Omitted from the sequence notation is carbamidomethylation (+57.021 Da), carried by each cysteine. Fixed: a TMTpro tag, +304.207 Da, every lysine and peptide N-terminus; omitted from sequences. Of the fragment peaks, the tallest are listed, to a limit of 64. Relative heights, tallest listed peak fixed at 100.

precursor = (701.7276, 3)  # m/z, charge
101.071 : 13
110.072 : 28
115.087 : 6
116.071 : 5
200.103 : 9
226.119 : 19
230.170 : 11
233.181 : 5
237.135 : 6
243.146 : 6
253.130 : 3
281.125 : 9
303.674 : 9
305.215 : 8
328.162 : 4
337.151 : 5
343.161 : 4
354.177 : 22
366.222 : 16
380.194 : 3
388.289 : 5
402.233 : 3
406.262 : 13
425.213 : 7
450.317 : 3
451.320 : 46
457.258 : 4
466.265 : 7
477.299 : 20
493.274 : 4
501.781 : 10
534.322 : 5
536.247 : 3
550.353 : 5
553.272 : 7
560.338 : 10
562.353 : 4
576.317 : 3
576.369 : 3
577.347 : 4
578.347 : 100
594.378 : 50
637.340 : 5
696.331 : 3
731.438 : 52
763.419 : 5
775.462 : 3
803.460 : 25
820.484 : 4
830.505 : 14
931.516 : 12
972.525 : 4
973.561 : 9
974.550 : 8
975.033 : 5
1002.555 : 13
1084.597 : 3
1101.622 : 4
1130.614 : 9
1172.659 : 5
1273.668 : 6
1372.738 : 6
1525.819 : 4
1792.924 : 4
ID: TATPQQAQE[Methyl]VHE[Methyl]K
Match probability: 90%
Calculated monoisotopic mass: 2102.1617 Da; Mass error: -0.4 ppm; Source protein: Triosephosphate isomerase (TPI1, P60174); Neutral mass: 2102.161 Da; Order not fixed by the main ion series: P4-Q5
Marked peaks: {"immonium Q": 101.071, "immonium H": 110.072, "int QA": 200.103, "int PQ": 226.119, "int VH": 237.135, "int HE[Methyl]-CO": 253.130, "int HE[Methyl]": 281.125, "whole tag": 305.215, "int QQA": 328.162, "int AQE[Methyl]": 343.161, "int PQQ": 354.177, "y3²⁺": 366.222, "int E[Methyl]VH": 380.194, "b1": 406.262, "int PQQA": 425.213, "y1": 451.320, "b2": 477.299, "a3": 550.353, "int PQQAQ": 553.272, "b3-H2O": 560.338, "y2-H2O": 576.369, "y2-NH3": 577.347, "b3": 578.347, "y2": 594.378, "int PQQAQE[Methyl]": 696.331, "y3": 731.438, "y10²⁺": 763.419, "a5": 775.462, "b5": 803.460, "y4": 830.505, "b6": 931.516, "y5": 973.561, "b7": 1002.555, "y6-NH3": 1084.597, "y6": 1101.622, "b8": 1130.614, "y7": 1172.659, "b9": 1273.668, "b10": 1372.738, "y10": 1525.819}

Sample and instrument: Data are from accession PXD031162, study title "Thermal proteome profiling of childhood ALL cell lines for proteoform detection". Source organism: Homo sapiens. Conditions of this sample: material: cells; health: childhood B cell precursor acute lymphoblastic leukemia; extract: soluble protein after heat treatment; fraction: 56. Proteins were subjected to digestion with trypsin. Peptides were fragmented with HCD and the spectra were recorded on Q Exactive HF.